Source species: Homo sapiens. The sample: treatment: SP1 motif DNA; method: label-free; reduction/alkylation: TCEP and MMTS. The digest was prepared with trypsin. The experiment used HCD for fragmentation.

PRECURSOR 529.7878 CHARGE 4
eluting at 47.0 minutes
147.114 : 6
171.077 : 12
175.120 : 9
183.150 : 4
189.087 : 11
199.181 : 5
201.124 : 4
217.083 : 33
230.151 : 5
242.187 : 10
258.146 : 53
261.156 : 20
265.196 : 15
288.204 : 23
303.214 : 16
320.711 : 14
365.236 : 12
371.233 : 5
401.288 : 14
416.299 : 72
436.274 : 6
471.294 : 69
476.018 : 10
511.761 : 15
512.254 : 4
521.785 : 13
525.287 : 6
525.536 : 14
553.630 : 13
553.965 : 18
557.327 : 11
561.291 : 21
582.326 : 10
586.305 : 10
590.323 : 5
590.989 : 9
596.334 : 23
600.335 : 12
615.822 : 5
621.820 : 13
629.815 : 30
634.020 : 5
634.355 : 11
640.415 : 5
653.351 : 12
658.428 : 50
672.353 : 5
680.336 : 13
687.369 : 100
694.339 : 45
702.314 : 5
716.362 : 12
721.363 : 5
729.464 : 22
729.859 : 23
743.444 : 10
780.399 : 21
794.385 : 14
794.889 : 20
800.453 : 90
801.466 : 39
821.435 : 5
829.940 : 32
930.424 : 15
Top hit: TDIKVVDRDSEEAEIIRK
Estimated probability: 0.99
Could also be: none found
Formula: C89H154N26O33
Calculated mass: 2115.1172 Da
Intensity explained: 47%
Backbone bonds with an ion: 12 of 17
Organism: Homo sapiens
Order taken from the database: T1-D2, V6-D9, S10-E11
Annotation:
147.114 : 6 <y1>
171.077 : 12 <unknown>
175.120 : 9 <unknown>
183.150 : 4 <unknown>
189.087 : 11 <a2>
199.181 : 5 <unknown>
201.124 : 4 <unknown>
217.083 : 33 <b2>
230.151 : 5 <unknown>
242.187 : 10 <int IK>
258.146 : 53 <unknown>
261.156 : 20 <unknown>
265.196 : 15 <y4^2>
288.204 : 23 <unknown>
303.214 : 16 <y2>
320.711 : 14 <y5-18^2>
365.236 : 12 <y6^2>
371.233 : 5 <unknown>
401.288 : 14 <unknown>
416.299 : 72 <y3>
436.274 : 6 <unknown>
471.294 : 69 <unknown>
476.018 : 10 <unknown>
511.761 : 15 <unknown>
512.254 : 4 <unknown>
521.785 : 13 <b9^2>
525.287 : 6 <parent-18^4>
525.536 : 14 <parent-17^4>
553.630 : 13 <y14^3>
553.965 : 18 <y14^3+i>
557.327 : 11 <b5>
561.291 : 21 <unknown>
582.326 : 10 <unknown>
586.305 : 10 <y10-18^2>
590.323 : 5 <unknown>
590.989 : 9 <unknown>
596.334 : 23 <y15^3>
600.335 : 12 <unknown>
615.822 : 5 <unknown>
621.820 : 13 <unknown>
629.815 : 30 <b11^2>
634.020 : 5 <y16^3>
634.355 : 11 <y16^3+i>
640.415 : 5 <y5-18>
653.351 : 12 <unknown>
658.428 : 50 <y5>
672.353 : 5 <unknown>
680.336 : 13 <unknown>
687.369 : 100 <unknown>
694.339 : 45 <b12^2>
702.314 : 5 <unknown>
716.362 : 12 <unknown>
721.363 : 5 <unknown>
729.464 : 22 <y6>
729.859 : 23 <b13^2>
743.444 : 10 <unknown>
780.399 : 21 <y13^2>
794.385 : 14 <b14^2>
794.889 : 20 <b14^2+i>
800.453 : 90 <unknown>
801.466 : 39 <unknown>
821.435 : 5 <y14-17^2>
829.940 : 32 <y14^2>
930.424 : 15 <unknown>